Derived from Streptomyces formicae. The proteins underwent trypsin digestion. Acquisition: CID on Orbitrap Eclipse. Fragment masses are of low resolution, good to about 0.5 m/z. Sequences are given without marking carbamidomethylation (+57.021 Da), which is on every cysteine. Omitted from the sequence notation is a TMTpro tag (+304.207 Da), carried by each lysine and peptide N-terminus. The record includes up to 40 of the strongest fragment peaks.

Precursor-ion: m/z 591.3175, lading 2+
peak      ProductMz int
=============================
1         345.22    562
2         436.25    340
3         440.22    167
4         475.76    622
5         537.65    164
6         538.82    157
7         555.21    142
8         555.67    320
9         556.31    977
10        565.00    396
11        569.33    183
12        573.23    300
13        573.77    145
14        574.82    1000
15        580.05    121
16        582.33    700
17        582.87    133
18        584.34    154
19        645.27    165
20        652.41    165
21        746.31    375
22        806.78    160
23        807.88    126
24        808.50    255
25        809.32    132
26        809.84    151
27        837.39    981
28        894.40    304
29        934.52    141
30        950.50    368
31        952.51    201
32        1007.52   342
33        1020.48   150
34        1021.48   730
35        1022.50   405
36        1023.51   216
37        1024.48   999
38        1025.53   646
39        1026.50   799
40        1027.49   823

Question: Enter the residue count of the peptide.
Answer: Residue count: 9.

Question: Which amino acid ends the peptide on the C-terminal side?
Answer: Arginine (R).

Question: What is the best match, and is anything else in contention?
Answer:
#1 MTGGGEGIR, firm

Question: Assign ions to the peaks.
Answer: 345.22 y3, 436.25 b1, 582.33 precursor-H2O²⁺, 645.27 y7, 746.31 y8, 837.39 b6, 894.40 b7, 1007.52 b8

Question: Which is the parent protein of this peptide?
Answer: DUF124 domain-containing protein (KY5_5525c, A0A291QGG3), residues 25 to 33.

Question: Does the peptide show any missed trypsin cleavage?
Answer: Count: 0.

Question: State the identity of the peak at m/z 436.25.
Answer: The identity of the m/z 436.25 peak is b1: the first residue (M), charge 1+.